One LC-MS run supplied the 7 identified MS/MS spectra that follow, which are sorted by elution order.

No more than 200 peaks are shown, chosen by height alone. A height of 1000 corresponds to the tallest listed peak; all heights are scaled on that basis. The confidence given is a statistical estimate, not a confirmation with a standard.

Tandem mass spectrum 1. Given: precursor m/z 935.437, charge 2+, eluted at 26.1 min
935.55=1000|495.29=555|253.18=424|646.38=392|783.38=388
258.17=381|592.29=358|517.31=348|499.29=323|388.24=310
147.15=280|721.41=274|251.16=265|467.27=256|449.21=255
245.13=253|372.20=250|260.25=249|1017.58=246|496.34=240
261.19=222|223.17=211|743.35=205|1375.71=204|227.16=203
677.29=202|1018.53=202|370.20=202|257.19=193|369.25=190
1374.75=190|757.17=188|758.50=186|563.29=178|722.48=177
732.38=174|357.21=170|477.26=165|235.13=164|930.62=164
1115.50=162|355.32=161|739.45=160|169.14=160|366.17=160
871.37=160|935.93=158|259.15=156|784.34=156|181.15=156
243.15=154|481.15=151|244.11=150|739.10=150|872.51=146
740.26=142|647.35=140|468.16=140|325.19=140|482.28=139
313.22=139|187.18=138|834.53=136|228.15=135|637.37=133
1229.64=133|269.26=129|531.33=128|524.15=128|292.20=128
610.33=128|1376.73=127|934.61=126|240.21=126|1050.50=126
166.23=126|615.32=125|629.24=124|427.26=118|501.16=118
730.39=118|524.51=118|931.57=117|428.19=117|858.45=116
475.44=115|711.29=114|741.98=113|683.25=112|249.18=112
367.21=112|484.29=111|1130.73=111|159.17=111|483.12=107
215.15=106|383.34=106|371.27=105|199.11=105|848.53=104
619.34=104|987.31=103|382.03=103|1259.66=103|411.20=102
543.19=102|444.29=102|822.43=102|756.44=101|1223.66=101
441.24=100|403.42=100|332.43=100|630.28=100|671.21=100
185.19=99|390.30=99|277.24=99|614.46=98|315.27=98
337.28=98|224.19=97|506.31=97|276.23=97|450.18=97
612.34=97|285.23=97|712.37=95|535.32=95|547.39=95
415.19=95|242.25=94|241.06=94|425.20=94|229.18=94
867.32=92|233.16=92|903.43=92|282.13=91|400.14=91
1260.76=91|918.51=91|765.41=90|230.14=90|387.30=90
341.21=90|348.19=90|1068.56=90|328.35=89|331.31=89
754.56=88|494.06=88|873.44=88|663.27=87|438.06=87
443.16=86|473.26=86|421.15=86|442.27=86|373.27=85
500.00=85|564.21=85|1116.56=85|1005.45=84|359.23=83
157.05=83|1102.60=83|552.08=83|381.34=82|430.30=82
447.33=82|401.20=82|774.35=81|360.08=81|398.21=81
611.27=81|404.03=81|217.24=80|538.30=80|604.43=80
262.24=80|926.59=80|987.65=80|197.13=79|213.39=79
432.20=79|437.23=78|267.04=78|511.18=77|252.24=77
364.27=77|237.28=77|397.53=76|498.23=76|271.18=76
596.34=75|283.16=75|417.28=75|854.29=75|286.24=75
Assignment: EDLHDEISFHEEQIK selected as M+1
Posterior probability: 99%
Modifications: none
Identified fragments: 495.29 b4 | 646.38 y5 | 783.38 y6 | 592.29 b5-H2O | 517.31 y4 | 388.24 y3 | 147.15 y1 | 721.41 b6-H2O | 467.27 a4 | 245.13 b2 | 260.25 y2 | 1017.58 y8 | 496.34 b4 isotope | 1375.71 y11 isotope | 227.16 b2-H2O | 1018.53 y8 isotope | 1374.75 y11 | 477.26 b4-H2O | 784.34 y6 isotope | 647.35 y5 isotope | 610.33 b5 | 711.29 a6 | 1259.66 y10 | 1223.66 b10 | 242.25 y2-H2O | 1260.76 y10 isotope | 765.41 y6-H2O

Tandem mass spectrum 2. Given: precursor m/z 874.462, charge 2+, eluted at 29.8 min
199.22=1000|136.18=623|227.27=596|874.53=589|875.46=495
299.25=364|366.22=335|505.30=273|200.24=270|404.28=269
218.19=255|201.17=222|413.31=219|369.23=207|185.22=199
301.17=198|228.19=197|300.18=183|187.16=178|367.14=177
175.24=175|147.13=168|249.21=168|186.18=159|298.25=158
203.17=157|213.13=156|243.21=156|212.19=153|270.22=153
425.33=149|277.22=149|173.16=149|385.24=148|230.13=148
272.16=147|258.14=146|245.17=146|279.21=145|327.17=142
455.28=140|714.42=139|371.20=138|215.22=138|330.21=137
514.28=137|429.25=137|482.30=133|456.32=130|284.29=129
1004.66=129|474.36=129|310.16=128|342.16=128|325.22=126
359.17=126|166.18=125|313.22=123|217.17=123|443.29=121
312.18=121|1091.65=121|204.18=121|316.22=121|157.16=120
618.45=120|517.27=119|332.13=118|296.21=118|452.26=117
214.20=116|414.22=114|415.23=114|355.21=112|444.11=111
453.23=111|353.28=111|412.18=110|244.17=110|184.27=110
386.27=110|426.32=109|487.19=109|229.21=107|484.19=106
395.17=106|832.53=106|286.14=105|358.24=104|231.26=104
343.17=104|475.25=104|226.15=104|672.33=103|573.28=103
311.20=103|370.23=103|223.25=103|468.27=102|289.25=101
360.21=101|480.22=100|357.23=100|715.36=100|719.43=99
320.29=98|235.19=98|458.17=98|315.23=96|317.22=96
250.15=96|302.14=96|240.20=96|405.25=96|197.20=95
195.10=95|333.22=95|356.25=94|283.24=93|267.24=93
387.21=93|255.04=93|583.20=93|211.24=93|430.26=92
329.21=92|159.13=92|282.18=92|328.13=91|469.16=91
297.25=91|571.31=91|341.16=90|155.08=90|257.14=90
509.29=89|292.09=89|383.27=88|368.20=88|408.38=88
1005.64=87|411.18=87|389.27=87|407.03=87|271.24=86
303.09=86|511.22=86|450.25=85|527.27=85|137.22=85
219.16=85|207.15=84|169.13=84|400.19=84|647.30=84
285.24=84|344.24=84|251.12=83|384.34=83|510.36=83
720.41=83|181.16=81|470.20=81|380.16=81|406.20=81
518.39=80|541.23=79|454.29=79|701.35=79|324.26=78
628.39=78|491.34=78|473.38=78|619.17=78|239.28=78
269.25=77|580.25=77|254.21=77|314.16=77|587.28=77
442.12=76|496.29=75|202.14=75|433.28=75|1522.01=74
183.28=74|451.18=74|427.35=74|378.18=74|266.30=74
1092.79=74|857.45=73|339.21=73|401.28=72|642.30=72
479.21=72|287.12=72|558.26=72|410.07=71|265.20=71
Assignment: IIANDESGDLTITSVAK selected as M+1
Posterior probability: 99%
Modifications: none
Identified fragments: 199.22 a2 | 227.27 b2 | 299.25 y3-H2O | 505.30 y5 | 404.28 y4 | 218.19 y2 | 147.13 y1 | 298.25 b3 | 270.22 a3 | 1004.66 y10 | 1091.65 y11 | 618.45 y6 | 412.18 b4 | 395.17 b4-NH3 | 832.53 y8 | 719.43 y7 | 317.22 y3 | 405.25 y4 isotope | 509.29 b5-H2O | 1005.64 y10 isotope | 527.27 b5 | 701.35 y7-H2O | 628.39 a6 | 1092.79 y11 isotope

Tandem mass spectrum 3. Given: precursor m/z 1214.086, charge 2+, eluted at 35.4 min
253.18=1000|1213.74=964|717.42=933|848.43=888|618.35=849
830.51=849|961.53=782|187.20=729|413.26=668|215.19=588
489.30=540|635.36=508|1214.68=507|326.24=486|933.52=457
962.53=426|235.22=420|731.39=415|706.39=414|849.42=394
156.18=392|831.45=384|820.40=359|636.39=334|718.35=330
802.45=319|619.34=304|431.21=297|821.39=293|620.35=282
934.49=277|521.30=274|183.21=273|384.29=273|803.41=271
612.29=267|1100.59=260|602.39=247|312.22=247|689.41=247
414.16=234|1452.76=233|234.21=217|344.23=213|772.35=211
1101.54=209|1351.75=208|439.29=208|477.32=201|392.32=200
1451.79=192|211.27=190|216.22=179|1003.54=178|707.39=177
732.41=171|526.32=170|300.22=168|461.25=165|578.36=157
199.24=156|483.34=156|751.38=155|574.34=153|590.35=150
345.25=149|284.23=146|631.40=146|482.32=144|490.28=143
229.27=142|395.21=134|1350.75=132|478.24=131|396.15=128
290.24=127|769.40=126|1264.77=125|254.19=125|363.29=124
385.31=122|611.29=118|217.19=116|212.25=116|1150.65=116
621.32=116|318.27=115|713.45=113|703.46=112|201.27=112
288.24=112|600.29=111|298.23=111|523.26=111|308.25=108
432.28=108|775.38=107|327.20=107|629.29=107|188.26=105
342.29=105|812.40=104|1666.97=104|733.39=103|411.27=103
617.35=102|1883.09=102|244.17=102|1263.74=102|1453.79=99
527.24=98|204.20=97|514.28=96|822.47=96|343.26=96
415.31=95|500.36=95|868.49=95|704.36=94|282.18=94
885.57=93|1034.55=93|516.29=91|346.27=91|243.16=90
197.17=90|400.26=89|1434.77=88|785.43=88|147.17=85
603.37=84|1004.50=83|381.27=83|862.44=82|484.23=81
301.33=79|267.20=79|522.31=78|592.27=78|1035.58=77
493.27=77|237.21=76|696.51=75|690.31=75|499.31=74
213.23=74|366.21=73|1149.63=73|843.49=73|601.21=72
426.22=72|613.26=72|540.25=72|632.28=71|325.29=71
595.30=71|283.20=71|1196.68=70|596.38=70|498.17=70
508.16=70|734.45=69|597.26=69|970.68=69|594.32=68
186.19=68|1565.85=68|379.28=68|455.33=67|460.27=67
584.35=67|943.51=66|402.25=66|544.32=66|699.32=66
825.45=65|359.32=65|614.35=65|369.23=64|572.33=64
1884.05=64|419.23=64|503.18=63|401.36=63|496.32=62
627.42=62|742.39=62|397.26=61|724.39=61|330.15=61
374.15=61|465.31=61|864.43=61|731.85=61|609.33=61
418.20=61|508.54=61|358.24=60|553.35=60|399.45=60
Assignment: TIESISETLTSNDTLNAGTNESK selected as M+2
Posterior probability: 98%
Modifications: none
Identified fragments: 618.35 y6-NH3 | 187.20 a2 | 413.26 b4-H2O | 215.19 b2 | 635.36 y6 | 326.24 b3-H2O | 933.52 y9 | 706.39 y7 | 820.40 y8 | 802.45 y8-H2O | 619.34 y6-NH3 isotope | 431.21 b4 | 934.49 y9 isotope | 414.16 b4-H2O isotope | 234.21 y2 | 344.23 b3 | 477.32 y4 | 1451.79 y14 | 707.39 y7 isotope | 526.32 b5-H2O | 578.36 y5 | 631.40 b6 | 1350.75 y13 | 363.29 y3 | 432.28 b4 isotope | 617.35 y6-H2O | 1263.74 y12 | 1034.55 y10 | 516.29 a5 | 197.17 b2-H2O | 147.17 y1 | 1035.58 y10 isotope | 1149.63 y11 | 843.49 b8-H2O | 632.28 b6 isotope | 460.27 y4-NH3 | 544.32 b5 | 742.39 b7-H2O

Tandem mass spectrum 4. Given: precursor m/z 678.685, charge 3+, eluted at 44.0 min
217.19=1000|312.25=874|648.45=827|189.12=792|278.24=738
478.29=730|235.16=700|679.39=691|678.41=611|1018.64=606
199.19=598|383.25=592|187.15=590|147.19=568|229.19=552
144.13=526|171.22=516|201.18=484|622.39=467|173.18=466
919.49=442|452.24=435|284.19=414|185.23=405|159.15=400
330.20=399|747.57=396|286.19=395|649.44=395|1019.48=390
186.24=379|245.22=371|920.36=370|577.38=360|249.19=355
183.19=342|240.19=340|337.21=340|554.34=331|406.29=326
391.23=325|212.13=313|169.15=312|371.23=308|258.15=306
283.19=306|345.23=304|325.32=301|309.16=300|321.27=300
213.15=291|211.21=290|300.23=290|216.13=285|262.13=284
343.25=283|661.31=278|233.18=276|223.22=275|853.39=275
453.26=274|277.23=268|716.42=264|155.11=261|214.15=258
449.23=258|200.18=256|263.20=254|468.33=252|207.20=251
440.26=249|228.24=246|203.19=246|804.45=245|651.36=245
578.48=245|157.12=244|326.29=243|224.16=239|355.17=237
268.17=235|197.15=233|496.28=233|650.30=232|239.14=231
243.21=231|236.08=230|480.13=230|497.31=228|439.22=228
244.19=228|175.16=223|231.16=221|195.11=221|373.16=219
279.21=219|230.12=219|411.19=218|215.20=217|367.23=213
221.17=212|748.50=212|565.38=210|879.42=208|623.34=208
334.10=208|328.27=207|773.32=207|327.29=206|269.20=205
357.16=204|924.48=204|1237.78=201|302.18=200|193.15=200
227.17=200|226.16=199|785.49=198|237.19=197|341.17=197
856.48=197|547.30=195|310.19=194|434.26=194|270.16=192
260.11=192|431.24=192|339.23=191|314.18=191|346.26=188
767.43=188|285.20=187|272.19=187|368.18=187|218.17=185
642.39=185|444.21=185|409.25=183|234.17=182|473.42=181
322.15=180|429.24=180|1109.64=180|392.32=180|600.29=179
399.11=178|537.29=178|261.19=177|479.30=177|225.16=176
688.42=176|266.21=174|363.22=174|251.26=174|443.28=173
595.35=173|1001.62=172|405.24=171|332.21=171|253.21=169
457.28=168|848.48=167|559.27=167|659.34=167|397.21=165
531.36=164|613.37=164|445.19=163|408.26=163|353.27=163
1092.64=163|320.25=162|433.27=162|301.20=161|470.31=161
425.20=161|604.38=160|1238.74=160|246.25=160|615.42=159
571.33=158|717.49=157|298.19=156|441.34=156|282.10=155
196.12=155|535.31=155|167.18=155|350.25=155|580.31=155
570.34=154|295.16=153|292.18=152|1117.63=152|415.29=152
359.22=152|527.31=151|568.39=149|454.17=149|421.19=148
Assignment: DTIVETHGAFNTVAVSLMK selected as M+1
Posterior probability: 99%
Modifications: none
Identified fragments: 217.19 b2 | 312.25 b3-H2O | 648.45 y6 | 189.12 a2 | 278.24 y2 | 478.29 y4 | 147.19 y1 | 330.20 b3 | 747.57 y7 | 649.44 y6 isotope | 577.38 y5 | 391.23 y3 | 853.39 b8 | 748.50 y7 isotope | 924.48 b9 | 1237.78 y12 | 429.24 b4 | 1109.64 y10 | 479.30 y4 isotope | 848.48 y8 | 659.34 b6 | 1238.74 y12 isotope

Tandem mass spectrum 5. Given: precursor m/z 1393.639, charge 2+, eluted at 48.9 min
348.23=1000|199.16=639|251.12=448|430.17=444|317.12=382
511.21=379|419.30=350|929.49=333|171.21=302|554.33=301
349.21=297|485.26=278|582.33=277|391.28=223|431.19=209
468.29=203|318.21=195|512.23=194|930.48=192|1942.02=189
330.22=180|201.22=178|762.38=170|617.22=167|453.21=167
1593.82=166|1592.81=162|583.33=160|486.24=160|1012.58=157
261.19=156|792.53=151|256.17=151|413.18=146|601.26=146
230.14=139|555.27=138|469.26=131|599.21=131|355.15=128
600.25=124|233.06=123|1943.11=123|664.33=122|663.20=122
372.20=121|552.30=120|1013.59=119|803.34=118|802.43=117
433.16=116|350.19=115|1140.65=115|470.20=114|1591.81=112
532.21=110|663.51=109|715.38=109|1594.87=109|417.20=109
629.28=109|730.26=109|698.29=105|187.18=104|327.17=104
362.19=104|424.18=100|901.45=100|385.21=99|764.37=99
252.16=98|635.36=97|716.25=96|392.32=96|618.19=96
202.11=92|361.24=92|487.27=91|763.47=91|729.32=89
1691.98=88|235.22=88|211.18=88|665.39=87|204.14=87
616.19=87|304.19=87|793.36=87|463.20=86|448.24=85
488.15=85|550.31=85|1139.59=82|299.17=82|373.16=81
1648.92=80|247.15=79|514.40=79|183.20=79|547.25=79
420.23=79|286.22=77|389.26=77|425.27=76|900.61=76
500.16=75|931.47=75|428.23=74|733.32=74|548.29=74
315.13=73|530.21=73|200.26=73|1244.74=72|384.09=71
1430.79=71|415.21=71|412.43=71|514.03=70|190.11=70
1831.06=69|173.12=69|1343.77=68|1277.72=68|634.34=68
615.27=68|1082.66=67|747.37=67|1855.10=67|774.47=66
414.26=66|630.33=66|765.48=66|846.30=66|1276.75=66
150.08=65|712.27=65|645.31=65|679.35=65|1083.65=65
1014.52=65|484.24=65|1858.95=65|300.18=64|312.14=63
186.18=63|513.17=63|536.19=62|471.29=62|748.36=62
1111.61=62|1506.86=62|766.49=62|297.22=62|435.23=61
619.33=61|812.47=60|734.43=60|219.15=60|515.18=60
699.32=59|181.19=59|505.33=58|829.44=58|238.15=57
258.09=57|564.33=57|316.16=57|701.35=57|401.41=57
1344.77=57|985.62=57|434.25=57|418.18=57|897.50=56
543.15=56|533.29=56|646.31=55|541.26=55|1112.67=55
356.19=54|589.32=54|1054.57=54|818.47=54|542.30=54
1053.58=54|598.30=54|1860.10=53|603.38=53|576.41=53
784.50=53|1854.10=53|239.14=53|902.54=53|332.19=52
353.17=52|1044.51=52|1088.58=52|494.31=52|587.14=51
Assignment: LSNDMGEVSYVSLDHPIPTGYYPTM
Posterior probability: 90%
Modifications: none | Cleavage: one end was not made by the enzyme
Identified fragments: 348.23 y3 | 251.12 y2 | 430.17 b4 | 511.21 y4 | 929.49 y8 | 930.48 y8 isotope | 330.22 y3-H2O | 201.22 b2 | 413.18 b4-NH3 | 601.26 b6-NH3 | 233.06 y2-H2O | 1591.81 y14 | 730.26 b7-NH3 | 729.32 b7-H2O | 1139.59 y10 | 183.20 b2-H2O | 315.13 b3 | 173.12 a2 | 747.37 b7 | 1276.75 y11 | 150.08 y1 | 297.22 b3-H2O | 829.44 b8-NH3 | 543.15 b5-H2O | 818.47 a8

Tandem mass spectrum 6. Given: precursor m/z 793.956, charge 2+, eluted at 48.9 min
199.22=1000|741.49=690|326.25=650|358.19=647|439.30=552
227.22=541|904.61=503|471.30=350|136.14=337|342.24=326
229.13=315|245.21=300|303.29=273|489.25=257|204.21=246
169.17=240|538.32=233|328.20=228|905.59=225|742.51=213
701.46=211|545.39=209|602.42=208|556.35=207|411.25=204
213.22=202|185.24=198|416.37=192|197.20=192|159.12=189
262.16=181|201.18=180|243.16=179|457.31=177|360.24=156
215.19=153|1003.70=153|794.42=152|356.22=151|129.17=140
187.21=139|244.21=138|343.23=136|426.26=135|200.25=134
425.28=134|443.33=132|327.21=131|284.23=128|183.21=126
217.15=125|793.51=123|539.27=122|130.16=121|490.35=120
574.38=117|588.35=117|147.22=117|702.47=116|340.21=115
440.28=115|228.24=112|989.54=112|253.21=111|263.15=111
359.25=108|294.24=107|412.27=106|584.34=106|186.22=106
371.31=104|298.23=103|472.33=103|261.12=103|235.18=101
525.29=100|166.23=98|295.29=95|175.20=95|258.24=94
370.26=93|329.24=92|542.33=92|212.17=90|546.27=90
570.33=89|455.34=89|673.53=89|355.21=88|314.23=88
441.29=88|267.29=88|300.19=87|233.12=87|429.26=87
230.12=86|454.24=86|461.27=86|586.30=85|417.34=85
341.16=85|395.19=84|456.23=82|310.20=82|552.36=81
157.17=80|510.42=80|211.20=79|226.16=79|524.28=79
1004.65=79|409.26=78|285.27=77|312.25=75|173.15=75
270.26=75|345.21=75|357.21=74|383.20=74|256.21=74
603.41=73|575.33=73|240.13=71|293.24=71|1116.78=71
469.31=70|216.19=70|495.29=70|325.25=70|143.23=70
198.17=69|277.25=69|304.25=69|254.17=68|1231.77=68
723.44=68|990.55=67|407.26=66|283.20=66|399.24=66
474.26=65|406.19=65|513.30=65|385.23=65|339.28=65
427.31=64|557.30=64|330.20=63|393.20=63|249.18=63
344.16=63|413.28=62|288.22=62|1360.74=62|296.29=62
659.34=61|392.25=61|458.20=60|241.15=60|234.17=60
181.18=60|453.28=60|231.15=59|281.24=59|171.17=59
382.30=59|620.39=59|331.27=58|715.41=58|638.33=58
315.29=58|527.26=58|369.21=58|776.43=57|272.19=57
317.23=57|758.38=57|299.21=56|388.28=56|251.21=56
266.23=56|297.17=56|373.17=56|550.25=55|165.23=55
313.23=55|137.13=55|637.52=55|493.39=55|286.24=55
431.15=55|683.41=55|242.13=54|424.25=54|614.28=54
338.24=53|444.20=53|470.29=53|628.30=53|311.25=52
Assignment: LLEDLVYPVEIVGK
Posterior probability: 99%
Modifications: none | Cleavage: one end was not made by the enzyme
Identified fragments: 199.22 a2 | 741.49 y7 | 227.22 b2 | 904.61 y8 | 471.30 b4 | 136.14 imm(Y) | 303.29 y3 | 204.21 y2 | 328.20 a3 | 905.59 y8 isotope | 742.51 y7 isotope | 545.39 y5 | 556.35 a5 | 416.37 y4 | 1003.70 y9 | 356.22 b3 | 129.17 y1-H2O | 443.33 a4 | 147.22 y1 | 584.34 b5 | 371.31 y7^2+ | 472.33 b4 isotope | 546.27 y5 isotope | 1004.65 y9 isotope | 1116.78 y10 | 1231.77 y11 | 723.44 y7-H2O | 1360.74 y12 | 453.28 b4-H2O | 683.41 b6 | 338.24 b3-H2O

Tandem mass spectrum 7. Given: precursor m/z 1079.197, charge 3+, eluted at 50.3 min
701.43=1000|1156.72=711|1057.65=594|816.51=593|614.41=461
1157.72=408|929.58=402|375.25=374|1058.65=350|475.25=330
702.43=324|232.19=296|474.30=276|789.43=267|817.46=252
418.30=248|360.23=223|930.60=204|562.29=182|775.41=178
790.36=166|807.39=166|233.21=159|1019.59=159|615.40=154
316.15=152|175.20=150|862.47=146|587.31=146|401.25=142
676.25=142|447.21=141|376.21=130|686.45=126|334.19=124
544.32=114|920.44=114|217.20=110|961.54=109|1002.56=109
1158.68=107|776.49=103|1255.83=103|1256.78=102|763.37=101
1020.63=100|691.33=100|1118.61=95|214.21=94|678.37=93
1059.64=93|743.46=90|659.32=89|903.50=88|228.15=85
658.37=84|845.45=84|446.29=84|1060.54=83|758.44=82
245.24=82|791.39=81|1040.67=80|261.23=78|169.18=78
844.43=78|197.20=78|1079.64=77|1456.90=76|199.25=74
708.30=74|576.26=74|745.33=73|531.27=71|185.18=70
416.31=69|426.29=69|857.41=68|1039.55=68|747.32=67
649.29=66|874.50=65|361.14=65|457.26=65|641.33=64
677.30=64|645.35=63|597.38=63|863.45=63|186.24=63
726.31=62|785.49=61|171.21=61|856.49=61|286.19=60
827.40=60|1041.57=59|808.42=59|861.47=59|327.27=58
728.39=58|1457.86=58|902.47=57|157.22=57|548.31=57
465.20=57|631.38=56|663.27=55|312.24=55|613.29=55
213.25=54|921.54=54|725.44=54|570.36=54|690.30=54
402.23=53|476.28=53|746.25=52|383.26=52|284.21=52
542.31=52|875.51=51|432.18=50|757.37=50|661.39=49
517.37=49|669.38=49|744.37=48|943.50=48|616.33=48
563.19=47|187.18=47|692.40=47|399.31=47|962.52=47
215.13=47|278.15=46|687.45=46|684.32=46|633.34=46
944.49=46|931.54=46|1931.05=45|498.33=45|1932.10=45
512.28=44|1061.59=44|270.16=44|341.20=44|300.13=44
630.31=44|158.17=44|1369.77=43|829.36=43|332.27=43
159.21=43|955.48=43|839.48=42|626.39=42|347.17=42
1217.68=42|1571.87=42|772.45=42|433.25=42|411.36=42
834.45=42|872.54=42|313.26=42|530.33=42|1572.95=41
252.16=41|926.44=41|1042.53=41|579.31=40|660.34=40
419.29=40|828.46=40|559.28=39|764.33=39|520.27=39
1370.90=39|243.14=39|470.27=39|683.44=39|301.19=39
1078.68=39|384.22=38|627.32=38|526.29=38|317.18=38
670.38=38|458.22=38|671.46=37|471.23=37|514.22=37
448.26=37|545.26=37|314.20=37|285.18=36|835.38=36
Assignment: EGM(ox)PYNVLVVVSPFDDSNVVQIDSPVWGR selected as M+1
Posterior probability: 95%
Modifications: oxidation on M3
Identified fragments: 701.43 y6 | 1156.72 y10 | 1057.65 y9 | 816.51 y7 | 614.41 y5 | 1157.72 y10 isotope | 929.58 y8 | 1058.65 y9 isotope | 702.43 y6 isotope | 232.19 y2 | 789.43 b7-H2O | 817.46 y7 isotope | 418.30 y3 | 930.60 y8 isotope | 807.39 b7 | 1019.59 b9 | 615.40 y5 isotope | 316.15 b3-H2O | 175.20 y1 | 401.25 y3-NH3 | 334.19 b3 | 920.44 b8 | 1002.56 b9-NH3 | 1255.83 y11 | 1256.78 y11 isotope | 1020.63 b9 isotope | 691.33 b6-NH3 | 1118.61 b10 | 214.21 y2-H2O | 903.50 b8-NH3 | 169.18 b2-H2O | 1456.90 y13 | 708.30 b6 | 576.26 b5-H2O | 597.38 y5-NH3 | 808.42 b7 isotope | 1457.86 y13 isotope | 902.47 b8-H2O | 157.22 y1-H2O | 921.54 b8 isotope | 690.30 b6-H2O | 402.23 y3-NH3 isotope | 517.37 y4 | 692.40 b6-NH3 isotope | 1931.05 y17 | 1932.10 y17 isotope | 1369.77 y12 | 1217.68 b11 | 1571.87 y14 | 1572.95 y14 isotope | 419.29 y3 isotope | 1370.90 y12 isotope | 683.44 y6-H2O

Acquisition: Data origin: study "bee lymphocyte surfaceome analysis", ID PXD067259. Sample from Apis mellifera. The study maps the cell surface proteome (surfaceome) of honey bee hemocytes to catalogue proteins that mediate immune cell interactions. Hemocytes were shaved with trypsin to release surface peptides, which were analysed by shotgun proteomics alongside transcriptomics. Recorded for this sample: material: hemocytes; extract: cell-surface tryptic shaving peptides. Proteolytic enzyme: trypsin. Peptides were fragmented with HCD and the spectra were recorded on Orbitrap Exploris 240. Fragment tolerance: 0.5 m/z.